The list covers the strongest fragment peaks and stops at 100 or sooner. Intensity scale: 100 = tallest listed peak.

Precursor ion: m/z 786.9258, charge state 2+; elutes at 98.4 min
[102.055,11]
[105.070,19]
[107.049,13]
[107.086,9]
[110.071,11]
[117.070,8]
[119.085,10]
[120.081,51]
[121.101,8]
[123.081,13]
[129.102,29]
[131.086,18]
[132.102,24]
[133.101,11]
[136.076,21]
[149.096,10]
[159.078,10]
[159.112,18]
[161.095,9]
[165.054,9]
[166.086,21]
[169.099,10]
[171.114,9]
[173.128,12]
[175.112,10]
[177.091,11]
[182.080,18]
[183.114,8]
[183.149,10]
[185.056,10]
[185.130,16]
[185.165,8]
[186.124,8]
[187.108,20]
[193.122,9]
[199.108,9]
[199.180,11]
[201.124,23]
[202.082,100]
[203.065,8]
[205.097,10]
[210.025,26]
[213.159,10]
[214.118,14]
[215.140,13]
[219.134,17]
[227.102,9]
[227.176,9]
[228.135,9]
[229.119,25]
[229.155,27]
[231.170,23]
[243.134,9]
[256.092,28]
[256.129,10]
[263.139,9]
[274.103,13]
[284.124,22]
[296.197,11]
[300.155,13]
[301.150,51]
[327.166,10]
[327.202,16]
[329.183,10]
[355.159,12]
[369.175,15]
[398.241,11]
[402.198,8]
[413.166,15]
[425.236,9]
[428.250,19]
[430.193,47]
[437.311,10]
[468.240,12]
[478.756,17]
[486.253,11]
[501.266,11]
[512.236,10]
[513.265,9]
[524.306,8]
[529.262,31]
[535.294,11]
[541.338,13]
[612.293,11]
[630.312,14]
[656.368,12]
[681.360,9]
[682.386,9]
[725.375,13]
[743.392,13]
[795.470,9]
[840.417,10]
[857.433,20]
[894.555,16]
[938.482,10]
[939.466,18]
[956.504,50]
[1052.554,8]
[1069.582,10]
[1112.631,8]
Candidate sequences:
  SNVEVTLNVLADSVL 99%
PTMs: none
Chemical formula: C68H117N17O25
Share of listed intensity explained: 41%
Bond coverage: 11 of 14
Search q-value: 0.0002
Protein's organism: Homo sapiens
Annotation:
132.102: y1 +L
231.170: y2 +V
202.082: b2 +SN
301.150: b3 +V
430.193: b4 +E
529.262: b5 +V
630.312: b6 +T
743.392: b7 +L
857.433: b8 +N
956.504: b9 +V
1069.582: b10 +L
213.159: y2-H2O
486.253: y5-H2O
185.056: b2-NH3
284.124: b3-NH3
413.166: b4-NH3
512.236: b5-NH3
612.293: b6-H2O
725.375: b7-H2O
840.417: b8-NH3
1052.554: b10-NH3
402.198: a4
501.266: a5
256.092: int(ADS-H2O)
274.103: int(ADS)
300.155: int(LAD)
327.202: int(LNV)
329.183: int(TLN)
398.241: int(NVLA)
428.250: int(VTLN)
102.055: E immonium

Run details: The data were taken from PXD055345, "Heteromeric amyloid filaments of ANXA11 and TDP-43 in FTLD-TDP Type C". The sample comes from Homo sapiens. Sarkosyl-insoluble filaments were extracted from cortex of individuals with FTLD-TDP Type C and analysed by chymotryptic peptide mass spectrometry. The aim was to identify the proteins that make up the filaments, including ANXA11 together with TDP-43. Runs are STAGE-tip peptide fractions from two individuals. The sample: material: prefrontal cortex, sarkosyl-insoluble filament extract; clinical group: FTLD-TDP type C; extract: sarkosyl-insoluble, chymotrypsin digest; fraction: 4. Protease: chymotrypsin. The peptide ions were fragmented by HCD; the mass spectrometer was Q Exactive Plus.